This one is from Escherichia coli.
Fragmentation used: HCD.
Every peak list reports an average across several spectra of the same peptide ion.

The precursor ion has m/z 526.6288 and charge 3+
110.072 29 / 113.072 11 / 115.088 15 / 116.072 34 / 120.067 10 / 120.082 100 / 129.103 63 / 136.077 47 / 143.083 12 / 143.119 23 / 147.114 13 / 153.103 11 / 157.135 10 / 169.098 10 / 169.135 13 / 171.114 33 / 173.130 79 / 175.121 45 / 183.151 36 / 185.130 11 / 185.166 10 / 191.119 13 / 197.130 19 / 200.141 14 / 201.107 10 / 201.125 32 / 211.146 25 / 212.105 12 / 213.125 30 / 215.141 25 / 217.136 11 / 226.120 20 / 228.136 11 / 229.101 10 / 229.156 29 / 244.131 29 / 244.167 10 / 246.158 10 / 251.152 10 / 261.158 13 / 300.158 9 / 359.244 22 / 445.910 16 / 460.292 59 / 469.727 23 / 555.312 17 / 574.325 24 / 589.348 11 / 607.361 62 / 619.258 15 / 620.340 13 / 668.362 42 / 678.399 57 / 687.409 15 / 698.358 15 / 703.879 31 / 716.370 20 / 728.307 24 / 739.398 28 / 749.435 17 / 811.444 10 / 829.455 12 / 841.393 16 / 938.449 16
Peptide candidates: {"ELKVMDLAAFTLAR": "near certain, 99%"}
Theoretical neutral mass: 1576.8647 Da
Share of listed intensity explained: 31%
Backbone bonds with an ion: 8 of 13
Source protein: Uridylate kinase (pyrH, P0A7E9)
Order taken from the database: E1-D6
Fragment assignments: y1+ 175.121, y2+ 246.158, y3+ 359.244, y4+ 460.292, y5+ 607.361, y6+ 678.399, y7+ 749.435, b6+ 716.370, b7+ 829.455, y5-H2O+ 589.348, b6-H2O+ 698.358, b7-H2O+ 811.444, a2+ 215.141, DLA internal 300.158, imm F 120.082